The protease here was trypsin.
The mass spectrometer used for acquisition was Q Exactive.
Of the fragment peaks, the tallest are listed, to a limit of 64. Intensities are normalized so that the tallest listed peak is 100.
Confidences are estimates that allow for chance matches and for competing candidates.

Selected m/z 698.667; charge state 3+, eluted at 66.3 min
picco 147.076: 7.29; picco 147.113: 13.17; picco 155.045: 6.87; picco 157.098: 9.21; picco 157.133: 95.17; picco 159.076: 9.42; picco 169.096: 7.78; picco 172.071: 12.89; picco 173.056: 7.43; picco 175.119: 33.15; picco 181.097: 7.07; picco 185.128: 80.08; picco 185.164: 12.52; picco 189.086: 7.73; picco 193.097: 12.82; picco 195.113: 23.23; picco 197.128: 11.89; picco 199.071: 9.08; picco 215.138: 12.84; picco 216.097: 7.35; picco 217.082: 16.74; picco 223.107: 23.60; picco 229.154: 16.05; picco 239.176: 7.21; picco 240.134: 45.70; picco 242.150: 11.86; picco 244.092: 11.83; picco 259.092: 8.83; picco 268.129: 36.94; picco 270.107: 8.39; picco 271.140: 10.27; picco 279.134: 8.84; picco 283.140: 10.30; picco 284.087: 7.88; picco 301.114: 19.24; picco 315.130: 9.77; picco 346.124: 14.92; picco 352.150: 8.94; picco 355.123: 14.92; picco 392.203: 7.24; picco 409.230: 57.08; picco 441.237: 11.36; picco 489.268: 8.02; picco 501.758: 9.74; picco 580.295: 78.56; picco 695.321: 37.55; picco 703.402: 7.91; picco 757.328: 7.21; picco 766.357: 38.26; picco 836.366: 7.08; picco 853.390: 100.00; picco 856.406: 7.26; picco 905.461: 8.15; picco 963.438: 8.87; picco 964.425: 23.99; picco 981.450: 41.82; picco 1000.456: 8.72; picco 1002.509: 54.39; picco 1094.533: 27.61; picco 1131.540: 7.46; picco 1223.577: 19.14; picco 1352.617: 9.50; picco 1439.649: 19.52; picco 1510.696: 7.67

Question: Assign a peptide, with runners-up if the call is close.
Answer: ALVGNEASEELQSADGNPHR
Match probability: 99%
Other contenders: none found

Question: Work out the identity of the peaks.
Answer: y8 (853.39) | a2 (157.13) | b2 (185.13) | y5 (580.30) | y3 (409.23) | y9 (981.45) | y7 (766.36) | y6 (695.32) | y1 (175.12) | y10 (1094.53) | y9-NH3 (964.43) | y13 (1439.65) | internal GNE (301.11) | y11 (1223.58) | internal SE (217.08) | internal SEE (346.12) | internal GN (172.07) | internal LQ (242.15) | internal NE (244.09) | internal VGN (271.14) | internal NEA (315.13) | y12 (1352.62) | internal AS (159.08) | internal VG (157.10) | internal SE-H2O (199.07) | y9-H2O (963.44) | internal EE (259.09) | b10 (1000.46) | internal SE-CO (189.09) | y14 (1510.70) | internal DG (173.06) | internal QS (216.10) | y3-NH3 (392.20) | y8-NH3 (836.37)

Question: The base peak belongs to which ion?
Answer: That's y8 at m/z 853.390, in other words the last 8 residues (SADGNPHR), charge 1+.

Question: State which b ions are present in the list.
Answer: b2 and b10.

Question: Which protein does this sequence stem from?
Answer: Mannose-6-phosphate isomerase (mpi, Q3ZB95), residues 169 to 188.

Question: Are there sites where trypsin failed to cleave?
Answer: No.